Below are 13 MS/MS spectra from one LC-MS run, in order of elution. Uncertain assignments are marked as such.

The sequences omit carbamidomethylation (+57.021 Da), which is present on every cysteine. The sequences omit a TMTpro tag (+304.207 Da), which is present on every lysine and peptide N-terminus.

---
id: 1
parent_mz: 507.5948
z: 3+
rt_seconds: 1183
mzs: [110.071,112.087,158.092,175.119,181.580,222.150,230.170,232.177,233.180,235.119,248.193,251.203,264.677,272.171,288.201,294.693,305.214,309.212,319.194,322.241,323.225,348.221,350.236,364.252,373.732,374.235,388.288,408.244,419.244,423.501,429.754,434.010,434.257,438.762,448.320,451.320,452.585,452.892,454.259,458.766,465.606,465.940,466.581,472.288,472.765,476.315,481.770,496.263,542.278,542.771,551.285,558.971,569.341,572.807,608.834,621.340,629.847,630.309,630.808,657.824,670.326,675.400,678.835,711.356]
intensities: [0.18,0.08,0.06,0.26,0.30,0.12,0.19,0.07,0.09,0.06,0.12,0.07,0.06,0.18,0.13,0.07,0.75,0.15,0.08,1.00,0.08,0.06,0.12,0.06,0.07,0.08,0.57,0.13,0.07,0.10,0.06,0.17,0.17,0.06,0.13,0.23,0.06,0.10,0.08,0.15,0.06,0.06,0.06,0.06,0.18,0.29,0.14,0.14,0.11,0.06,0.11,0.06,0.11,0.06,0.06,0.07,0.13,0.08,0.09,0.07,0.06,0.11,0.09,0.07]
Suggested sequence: not identified
Neutral mass: 1519.763 Da

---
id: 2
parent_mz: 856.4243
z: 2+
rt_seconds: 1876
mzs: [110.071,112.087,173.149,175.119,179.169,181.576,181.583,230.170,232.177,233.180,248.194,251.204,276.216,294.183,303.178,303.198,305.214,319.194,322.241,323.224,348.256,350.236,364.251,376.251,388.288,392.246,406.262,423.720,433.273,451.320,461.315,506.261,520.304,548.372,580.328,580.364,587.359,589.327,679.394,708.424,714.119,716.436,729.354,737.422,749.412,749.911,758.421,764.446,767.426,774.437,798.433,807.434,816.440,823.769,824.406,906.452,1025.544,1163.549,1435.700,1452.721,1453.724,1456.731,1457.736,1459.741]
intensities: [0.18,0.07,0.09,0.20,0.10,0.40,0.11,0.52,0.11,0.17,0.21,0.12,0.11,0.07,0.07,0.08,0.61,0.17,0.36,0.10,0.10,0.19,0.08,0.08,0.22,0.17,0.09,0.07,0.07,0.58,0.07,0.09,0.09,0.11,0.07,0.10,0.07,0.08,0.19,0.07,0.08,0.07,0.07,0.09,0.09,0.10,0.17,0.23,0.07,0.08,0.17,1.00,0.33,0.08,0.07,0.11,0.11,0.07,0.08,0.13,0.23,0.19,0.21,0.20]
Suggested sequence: SQS[Phospho]TSEQEK
Certainty: 0.80
Close rivals: other - 0.20
Neutral mass: 1710.834 Da
Assignments: cleaved tag at 305.214, a(1) at 364.251, b(1) at 392.246, y(1) at 451.320, b(2) at 520.304, y(2) at 580.364, b(3)-H3PO4 at 589.327, y(3) at 708.424, parent-H3PO4++ at 807.434, b(6)-H3PO4 at 906.452, y(6) at 1025.544, b(8)-H3PO4 at 1163.549

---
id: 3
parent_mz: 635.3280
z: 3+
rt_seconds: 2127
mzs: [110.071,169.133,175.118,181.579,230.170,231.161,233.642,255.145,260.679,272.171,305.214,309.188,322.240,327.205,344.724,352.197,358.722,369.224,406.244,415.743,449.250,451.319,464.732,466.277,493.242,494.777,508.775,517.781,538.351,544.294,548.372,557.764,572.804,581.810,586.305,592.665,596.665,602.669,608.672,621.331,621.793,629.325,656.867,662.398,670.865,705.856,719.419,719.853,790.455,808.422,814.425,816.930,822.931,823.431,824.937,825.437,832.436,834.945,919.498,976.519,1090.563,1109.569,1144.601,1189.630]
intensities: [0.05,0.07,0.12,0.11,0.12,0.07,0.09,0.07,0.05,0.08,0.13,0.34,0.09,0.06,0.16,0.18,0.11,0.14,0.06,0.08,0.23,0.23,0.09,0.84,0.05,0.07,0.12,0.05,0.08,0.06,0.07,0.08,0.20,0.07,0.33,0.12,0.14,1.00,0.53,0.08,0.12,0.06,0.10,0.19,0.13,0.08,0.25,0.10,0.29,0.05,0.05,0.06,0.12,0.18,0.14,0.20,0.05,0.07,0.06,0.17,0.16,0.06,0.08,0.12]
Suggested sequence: RSS[Phospho]VNGEAGPVPPPR
Certainty: 0.65
Close rivals: RS[Phospho]SVNGEAGPVPPPR - 0.35
Taxon: Mus musculus | Neutral mass: 1902.962 Da
Assignments, assuming the first: y(1) at 175.118, b(1)++ at 231.161, y(4)++ at 233.642, y(2)-NH3 at 255.145, y(2) at 272.171, cleaved tag at 305.214, b(3)-H3PO4++ at 309.188, y(3)-NH3 at 352.197, b(4)-H3PO4++ at 358.722, y(3) at 369.224, b(5)-H3PO4++ at 415.743, y(4)-NH3 at 449.250, b(5)++ at 464.732, y(4) at 466.277, b(6)++ at 493.242, b(7)-H3PO4++ at 508.775, b(8)-H3PO4++ at 544.294, b(7)++ at 557.764, b(9)-H3PO4++ at 572.804, parent-H3PO4+++ at 602.669, b(10)-H3PO4++ at 621.331, b(9)++ at 621.793, parent-H2O+++ at 629.325, y(6) at 662.398, b(11)-H3PO4++ at 670.865, y(7) at 719.419, b(11)++ at 719.853, y(8) at 790.455, y(9) at 919.498, y(10) at 976.519, y(11) at 1090.563, b(9)-H3PO4 at 1144.601, y(12) at 1189.630

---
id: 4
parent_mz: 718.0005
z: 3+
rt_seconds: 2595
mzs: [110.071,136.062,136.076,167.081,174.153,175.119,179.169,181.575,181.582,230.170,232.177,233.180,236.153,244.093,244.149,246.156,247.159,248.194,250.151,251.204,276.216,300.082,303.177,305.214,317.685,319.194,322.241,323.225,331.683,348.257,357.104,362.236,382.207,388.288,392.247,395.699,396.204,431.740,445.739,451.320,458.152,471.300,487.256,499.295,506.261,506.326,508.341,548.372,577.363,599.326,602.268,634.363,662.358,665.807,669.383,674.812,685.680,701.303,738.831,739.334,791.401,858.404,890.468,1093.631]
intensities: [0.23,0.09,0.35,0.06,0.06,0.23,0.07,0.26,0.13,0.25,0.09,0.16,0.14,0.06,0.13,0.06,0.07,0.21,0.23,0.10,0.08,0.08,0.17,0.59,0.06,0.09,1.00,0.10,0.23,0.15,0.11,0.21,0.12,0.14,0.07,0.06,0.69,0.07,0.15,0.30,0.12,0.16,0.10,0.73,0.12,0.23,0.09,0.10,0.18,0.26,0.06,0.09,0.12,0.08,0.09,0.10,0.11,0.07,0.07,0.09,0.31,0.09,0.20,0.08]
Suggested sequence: not identified
Neutral mass: 2150.980 Da

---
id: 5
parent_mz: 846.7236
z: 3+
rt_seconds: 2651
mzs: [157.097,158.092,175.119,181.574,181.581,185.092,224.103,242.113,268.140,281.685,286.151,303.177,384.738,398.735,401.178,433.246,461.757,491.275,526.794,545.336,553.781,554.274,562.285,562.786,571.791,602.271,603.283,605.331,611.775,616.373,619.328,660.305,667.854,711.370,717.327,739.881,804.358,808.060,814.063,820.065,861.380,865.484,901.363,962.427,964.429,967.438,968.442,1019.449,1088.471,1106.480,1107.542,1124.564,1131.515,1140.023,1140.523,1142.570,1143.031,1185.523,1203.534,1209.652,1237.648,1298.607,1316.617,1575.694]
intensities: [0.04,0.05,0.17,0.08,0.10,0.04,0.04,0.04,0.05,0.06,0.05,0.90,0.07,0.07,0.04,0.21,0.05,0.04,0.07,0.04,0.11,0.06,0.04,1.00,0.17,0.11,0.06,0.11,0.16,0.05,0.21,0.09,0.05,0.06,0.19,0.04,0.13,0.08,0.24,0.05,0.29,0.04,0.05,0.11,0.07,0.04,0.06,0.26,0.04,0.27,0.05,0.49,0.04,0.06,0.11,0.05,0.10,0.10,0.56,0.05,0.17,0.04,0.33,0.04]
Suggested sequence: TRAYS[Phospho]GSDLPSGTGSGGGGADGAR
Certainty: 0.99
Close rivals: n/a
Taxon: Mus musculus | Neutral mass: 2537.149 Da
Assignments: internal PS-CO at 157.097, y(1)-NH3 at 158.092, y(1) at 175.119, internal PS at 185.092, internal PSG-H2O at 224.103, internal PSG at 242.113, b(2)++ at 281.685, y(3)-NH3 at 286.151, y(3) at 303.177, b(4)++ at 398.735, y(4)-NH3 at 401.178, b(5)-H3PO4++ at 433.246, b(6)-H3PO4++ at 461.757, b(2)-NH3 at 545.336, b(8)-H3PO4++ at 562.786, y(15)++ at 602.271, y(7) at 603.283, b(8)++ at 611.775, b(3)-NH3 at 616.373, b(9)-H3PO4++ at 619.328, y(8) at 660.305, b(10)-H3PO4++ at 667.854, b(11)-H3PO4++ at 711.370, y(9) at 717.327, b(12)-H3PO4++ at 739.881, y(10) at 804.358, parent-H3PO4+++ at 814.063, y(11) at 861.380, b(5)-H3PO4 at 865.484, y(12) at 962.427, b(17)++ at 968.442, y(13) at 1019.449, y(14)-H2O at 1088.471, y(14) at 1106.480, b(8)-H3PO4 at 1124.564, y(15)-H2O at 1185.523, y(15) at 1203.534, b(9)-H3PO4 at 1237.648, y(16)-H2O at 1298.607, y(16) at 1316.617, y(19) at 1575.694

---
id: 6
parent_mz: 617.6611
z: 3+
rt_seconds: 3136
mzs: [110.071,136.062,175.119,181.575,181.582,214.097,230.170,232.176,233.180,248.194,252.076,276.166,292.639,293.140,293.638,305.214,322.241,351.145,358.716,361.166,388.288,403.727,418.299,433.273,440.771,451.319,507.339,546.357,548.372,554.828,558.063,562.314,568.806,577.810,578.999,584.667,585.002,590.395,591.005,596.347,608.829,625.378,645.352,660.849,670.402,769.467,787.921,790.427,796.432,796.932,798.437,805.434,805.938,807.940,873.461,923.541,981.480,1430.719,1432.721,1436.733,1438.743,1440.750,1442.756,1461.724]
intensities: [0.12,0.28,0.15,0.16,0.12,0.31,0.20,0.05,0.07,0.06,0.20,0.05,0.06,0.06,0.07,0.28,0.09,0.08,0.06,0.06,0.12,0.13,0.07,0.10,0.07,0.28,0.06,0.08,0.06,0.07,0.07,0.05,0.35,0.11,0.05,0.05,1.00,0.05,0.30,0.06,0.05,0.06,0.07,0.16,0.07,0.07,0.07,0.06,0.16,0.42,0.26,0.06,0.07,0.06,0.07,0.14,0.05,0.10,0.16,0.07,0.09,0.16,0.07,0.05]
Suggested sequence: QET[Phospho]VECLRK
Certainty: 0.75
Close rivals: other - 0.25
Neutral mass: 1849.961 Da
Assignments: cleaved tag at 305.214, b(1) at 433.273, y(4)++ at 440.771, y(1) at 451.319, y(6)++ at 554.828, b(2) at 562.314, parent-H3PO4+++ at 585.002, y(2)-NH3 at 590.395, y(7)-H3PO4++ at 596.347, b(3)-H3PO4 at 645.352, b(5)-H3PO4 at 873.461

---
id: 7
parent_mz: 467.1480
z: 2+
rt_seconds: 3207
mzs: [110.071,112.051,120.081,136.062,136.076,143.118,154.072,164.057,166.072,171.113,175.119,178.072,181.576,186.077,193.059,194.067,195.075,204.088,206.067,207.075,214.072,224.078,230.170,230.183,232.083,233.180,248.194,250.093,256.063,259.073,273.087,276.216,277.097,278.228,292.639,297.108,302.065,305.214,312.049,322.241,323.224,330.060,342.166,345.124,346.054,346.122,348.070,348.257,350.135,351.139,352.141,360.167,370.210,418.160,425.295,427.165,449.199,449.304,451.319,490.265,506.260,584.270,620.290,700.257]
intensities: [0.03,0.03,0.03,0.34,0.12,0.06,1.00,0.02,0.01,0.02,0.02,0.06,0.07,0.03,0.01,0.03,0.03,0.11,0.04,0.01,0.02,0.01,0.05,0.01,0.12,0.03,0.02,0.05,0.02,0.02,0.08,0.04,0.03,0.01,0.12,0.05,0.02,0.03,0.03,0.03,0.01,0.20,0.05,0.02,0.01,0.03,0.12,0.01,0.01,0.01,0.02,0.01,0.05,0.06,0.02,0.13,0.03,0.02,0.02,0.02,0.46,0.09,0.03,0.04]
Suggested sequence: unassigned
Neutral mass: 932.281 Da

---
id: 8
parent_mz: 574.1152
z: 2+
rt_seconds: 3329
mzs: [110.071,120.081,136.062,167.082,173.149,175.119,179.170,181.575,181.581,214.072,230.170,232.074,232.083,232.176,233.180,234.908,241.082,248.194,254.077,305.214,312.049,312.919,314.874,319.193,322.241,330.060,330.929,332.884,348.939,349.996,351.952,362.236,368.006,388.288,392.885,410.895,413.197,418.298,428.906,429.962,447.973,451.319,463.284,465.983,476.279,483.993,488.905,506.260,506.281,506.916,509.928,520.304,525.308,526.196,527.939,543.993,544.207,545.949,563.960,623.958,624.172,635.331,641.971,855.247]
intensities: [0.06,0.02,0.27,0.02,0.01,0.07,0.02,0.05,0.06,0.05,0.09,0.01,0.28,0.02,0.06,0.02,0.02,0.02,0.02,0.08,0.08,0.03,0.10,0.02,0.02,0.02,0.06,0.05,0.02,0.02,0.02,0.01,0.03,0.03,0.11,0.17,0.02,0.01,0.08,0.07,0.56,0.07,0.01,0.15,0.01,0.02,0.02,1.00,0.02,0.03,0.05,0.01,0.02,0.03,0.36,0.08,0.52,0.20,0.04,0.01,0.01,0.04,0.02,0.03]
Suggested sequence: not identified
Neutral mass: 1146.216 Da

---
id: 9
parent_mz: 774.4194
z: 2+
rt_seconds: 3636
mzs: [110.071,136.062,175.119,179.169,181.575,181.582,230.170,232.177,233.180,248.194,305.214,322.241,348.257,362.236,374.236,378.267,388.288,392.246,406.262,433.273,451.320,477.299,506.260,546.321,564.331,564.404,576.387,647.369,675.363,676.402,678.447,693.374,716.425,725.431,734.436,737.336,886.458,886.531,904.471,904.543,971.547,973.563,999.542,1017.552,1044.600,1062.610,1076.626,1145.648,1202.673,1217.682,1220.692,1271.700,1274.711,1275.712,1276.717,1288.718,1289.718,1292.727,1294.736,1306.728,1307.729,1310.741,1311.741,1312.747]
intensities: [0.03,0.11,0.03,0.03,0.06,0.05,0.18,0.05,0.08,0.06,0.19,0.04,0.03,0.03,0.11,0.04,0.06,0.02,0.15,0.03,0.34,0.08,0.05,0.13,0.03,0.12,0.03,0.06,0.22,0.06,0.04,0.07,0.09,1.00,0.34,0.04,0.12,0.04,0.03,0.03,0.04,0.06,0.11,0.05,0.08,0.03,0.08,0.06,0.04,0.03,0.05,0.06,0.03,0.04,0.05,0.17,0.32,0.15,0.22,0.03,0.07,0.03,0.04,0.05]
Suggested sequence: TAS[Phospho]EPNLK
Certainty: 0.90
Close rivals: n/a
Neutral mass: 1546.824 Da
Assignments: cleaved tag at 305.214, a(1) at 378.267, b(1) at 406.262, y(1) at 451.320, b(2) at 477.299, b(3)-H3PO4 at 546.321, y(2) at 564.404, b(4)-H3PO4 at 675.363, y(3) at 678.447, parent-H3PO4++ at 725.431, b(6)-H3PO4 at 886.458, y(5)-H2O at 886.531, y(5) at 904.543, y(6)-H3PO4 at 973.563, b(7)-H3PO4 at 999.542, y(7)-H3PO4 at 1044.600

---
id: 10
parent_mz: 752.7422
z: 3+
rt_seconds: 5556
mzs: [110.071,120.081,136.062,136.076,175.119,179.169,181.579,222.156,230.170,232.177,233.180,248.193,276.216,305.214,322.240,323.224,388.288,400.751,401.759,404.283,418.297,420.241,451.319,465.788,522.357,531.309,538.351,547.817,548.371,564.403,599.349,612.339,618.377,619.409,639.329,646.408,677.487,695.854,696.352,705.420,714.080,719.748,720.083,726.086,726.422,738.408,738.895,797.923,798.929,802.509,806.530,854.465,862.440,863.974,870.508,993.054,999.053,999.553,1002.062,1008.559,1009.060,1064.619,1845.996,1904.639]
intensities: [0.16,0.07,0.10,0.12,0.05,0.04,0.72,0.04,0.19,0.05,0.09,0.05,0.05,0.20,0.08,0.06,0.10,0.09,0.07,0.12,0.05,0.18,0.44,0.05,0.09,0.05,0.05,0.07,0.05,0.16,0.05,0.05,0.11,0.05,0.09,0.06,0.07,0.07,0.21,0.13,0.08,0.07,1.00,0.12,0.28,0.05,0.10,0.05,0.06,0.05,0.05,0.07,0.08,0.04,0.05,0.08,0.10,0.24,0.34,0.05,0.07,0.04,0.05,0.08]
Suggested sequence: DIEQLQMDNVMAIK
Certainty: 0.55
Close rivals: other - 0.45
Neutral mass: 2255.205 Da
Assignments: cleaved tag at 305.214, b(1) at 420.241, y(1) at 451.319, y(7)++ at 547.817, y(2) at 564.403, y(11)++ at 797.923, y(12)++ at 862.440

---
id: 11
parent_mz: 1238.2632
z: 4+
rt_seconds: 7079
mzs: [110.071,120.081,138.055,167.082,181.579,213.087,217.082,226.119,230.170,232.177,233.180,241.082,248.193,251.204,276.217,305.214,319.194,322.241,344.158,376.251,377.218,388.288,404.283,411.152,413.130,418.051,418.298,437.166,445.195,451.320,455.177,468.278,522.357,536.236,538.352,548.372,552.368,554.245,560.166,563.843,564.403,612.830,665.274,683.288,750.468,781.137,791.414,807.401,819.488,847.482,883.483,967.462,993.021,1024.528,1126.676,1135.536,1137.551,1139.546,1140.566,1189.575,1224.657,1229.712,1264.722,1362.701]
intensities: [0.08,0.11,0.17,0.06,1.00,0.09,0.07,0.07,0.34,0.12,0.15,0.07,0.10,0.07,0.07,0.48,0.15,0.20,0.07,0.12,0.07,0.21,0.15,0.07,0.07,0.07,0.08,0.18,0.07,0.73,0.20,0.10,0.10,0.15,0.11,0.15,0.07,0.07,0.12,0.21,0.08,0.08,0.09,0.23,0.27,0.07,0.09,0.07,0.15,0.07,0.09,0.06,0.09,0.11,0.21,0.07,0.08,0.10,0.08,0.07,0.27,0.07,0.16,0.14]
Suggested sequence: unassigned
Neutral mass: 4949.024 Da

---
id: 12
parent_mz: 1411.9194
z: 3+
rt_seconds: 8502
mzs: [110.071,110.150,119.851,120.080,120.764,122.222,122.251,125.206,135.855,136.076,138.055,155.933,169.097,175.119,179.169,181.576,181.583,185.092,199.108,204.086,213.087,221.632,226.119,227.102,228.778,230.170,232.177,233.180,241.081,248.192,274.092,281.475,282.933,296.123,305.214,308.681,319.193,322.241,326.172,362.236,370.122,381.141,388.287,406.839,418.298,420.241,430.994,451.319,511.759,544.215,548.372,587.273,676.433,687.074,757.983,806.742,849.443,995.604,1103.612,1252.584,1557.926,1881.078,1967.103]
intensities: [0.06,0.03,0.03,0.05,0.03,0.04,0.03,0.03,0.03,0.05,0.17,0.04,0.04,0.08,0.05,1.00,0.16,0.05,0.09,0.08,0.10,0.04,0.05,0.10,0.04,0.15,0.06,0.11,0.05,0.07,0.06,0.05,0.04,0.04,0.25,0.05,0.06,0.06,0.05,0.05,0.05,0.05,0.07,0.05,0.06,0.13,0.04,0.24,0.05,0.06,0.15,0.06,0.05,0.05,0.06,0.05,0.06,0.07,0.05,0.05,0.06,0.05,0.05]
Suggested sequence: no reliable match
Neutral mass: 4232.736 Da

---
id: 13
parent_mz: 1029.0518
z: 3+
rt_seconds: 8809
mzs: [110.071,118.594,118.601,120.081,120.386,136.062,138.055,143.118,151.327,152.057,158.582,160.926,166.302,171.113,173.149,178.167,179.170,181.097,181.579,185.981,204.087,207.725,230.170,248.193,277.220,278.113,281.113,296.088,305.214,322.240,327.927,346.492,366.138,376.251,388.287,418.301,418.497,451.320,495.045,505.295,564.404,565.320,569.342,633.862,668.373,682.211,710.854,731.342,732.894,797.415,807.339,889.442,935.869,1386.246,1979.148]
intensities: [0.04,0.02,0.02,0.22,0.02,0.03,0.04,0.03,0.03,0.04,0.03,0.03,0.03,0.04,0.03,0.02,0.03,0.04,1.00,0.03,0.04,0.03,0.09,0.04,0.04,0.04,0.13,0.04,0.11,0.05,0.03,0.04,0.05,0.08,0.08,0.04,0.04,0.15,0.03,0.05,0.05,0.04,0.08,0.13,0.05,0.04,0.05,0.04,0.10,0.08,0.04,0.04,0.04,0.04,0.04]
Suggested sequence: unidentified
Neutral mass: 3084.134 Da

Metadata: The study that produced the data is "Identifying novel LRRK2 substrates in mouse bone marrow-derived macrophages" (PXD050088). Organism(s): Mus musculus. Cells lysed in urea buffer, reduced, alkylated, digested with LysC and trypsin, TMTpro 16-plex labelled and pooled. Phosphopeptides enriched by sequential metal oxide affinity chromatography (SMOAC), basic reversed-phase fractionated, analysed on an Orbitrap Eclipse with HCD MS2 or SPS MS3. Sample conditions: material: bone marrow-derived macrophages. The protease used was trypsin. Fragmentation: HCD; instrument: Orbitrap Eclipse.